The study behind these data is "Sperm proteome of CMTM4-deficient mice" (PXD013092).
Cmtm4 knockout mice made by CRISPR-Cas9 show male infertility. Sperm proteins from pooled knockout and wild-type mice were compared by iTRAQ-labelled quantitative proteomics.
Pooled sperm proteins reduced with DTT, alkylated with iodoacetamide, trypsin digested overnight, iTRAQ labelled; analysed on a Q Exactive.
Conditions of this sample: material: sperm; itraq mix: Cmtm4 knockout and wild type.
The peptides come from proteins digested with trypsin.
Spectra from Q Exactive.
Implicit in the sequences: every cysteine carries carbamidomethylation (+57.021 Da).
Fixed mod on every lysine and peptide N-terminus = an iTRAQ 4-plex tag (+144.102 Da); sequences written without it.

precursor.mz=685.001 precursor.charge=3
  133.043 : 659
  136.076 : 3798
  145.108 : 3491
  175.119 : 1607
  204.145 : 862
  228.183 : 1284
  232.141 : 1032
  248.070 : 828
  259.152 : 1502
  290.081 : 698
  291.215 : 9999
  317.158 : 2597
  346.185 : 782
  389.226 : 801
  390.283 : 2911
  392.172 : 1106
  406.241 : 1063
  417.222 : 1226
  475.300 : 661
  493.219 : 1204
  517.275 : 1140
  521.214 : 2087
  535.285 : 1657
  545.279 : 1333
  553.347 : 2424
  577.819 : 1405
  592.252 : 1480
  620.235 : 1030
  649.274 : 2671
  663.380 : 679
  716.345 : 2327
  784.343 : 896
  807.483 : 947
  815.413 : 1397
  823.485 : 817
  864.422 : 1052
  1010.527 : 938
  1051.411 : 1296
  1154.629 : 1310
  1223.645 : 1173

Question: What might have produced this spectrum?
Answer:
#1 SCEAGYSPSYKEDK, probability 99%

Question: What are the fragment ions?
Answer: 133.043 immonium C(cam), 136.076 immonium Y, 145.108 tag ion, 204.145 a1, 232.141 b1, 290.081 internal CE, 291.215 y1, 392.172 b2, 406.241 y2, 493.219 a3, 517.275 y3-H2O, 521.214 b3, 535.285 y3, 577.819 y7²⁺, 592.252 b4, 649.274 b5, 807.483 y4, 864.422 internal PSYKED, 1154.629 y7, 1223.645 y8-H2O